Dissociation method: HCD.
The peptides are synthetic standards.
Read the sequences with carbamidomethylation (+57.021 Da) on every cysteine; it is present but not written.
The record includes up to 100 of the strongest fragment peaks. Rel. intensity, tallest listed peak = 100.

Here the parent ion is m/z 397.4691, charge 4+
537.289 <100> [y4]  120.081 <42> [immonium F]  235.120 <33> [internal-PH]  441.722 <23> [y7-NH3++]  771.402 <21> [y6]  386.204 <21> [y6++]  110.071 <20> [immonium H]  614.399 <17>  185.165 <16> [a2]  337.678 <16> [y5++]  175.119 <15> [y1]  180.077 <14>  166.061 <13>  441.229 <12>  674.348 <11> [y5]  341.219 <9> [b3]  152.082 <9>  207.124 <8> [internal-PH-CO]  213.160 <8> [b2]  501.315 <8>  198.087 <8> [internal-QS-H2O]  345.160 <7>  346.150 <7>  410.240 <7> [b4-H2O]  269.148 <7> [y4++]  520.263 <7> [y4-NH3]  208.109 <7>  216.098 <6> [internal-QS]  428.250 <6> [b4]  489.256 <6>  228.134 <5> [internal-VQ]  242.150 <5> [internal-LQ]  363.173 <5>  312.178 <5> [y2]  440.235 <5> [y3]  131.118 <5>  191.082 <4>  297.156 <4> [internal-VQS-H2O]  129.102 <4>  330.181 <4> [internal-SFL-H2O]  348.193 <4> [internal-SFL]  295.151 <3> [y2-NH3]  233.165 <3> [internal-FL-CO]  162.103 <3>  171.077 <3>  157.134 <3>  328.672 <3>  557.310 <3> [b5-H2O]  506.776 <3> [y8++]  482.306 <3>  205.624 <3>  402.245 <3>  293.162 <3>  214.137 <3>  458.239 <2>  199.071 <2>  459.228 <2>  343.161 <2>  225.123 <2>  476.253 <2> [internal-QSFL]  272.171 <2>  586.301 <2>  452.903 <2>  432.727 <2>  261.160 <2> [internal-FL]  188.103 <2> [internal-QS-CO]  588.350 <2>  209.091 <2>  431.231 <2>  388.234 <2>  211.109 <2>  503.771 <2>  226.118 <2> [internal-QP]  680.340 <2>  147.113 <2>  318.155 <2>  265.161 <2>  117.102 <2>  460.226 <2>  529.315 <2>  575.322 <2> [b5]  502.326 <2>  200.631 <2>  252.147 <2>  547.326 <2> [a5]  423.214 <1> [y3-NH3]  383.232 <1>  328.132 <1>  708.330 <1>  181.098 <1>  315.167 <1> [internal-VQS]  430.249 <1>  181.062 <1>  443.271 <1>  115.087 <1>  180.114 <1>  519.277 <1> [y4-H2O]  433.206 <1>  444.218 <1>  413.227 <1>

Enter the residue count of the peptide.
Residue count: 13.

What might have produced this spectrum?
1. IVQSFLQPHPQHR	secure

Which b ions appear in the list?
b2, b3, b4 and b5.

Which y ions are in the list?
y1, y2, y3, y4, y5, y6 and y8.